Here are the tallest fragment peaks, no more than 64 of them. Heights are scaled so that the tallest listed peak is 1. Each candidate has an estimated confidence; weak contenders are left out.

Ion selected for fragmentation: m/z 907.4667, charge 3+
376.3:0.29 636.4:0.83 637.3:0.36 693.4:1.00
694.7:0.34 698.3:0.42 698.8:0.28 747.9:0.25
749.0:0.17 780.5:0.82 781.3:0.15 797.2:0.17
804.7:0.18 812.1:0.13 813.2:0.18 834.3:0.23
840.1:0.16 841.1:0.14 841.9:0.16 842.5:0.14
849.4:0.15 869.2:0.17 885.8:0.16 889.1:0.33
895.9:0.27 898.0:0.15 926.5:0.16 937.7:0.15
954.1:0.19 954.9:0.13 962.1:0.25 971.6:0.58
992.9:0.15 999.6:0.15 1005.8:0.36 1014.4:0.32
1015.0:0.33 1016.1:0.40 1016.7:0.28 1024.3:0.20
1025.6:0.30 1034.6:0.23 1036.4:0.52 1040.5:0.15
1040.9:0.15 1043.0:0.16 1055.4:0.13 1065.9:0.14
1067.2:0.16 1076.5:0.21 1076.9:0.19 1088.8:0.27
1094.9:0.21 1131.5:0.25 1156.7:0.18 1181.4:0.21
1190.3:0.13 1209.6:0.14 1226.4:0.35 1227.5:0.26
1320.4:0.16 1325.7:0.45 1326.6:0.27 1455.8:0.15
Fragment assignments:
y1+	376.3
y3+	636.4
y3+ M+1	637.3
y4+	693.4
y10++	698.3
y11++	747.9
y5+	780.5
b15-H2O++	840.1
y14-H2O++	889.1
y14++	898.0
b8+	926.5
b17-H2O++	962.1
b18-H2O++	1005.8
b18++	1014.4
b9-H2O+	1036.4
b19++	1043.0
y19++	1190.3
b11-NH3+	1209.6
b11+	1226.4
b11+ M+1	1227.5
b12+	1325.7
b12+ M+1	1326.6
Likeliest peptide: NQVDINEIQTAVENQLMSGPYK(+229.16), probability 0.99
Modifications: a TMT 6/10/11-plex tag on K22
Error: +3.4 ppm
Matched intensity: 48%
Bonds covered: 8 of 21
Measured neutral mass: 2719.378 Da
Residues whose order the peaks leave open: N1-V3, D4-I8, Q9-A11, E13-M17, P20-Y21

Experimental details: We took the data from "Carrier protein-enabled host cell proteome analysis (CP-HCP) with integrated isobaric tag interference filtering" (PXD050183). The sample is from Escherichia coli. Sample details: strain: DH5-alpha; material: cell lysate digest; medium: LB broth. The digest was prepared with trypsin. Measured on Orbitrap Fusion (CID). Fragments were measured at unit resolution, so match them within 0.5 m/z.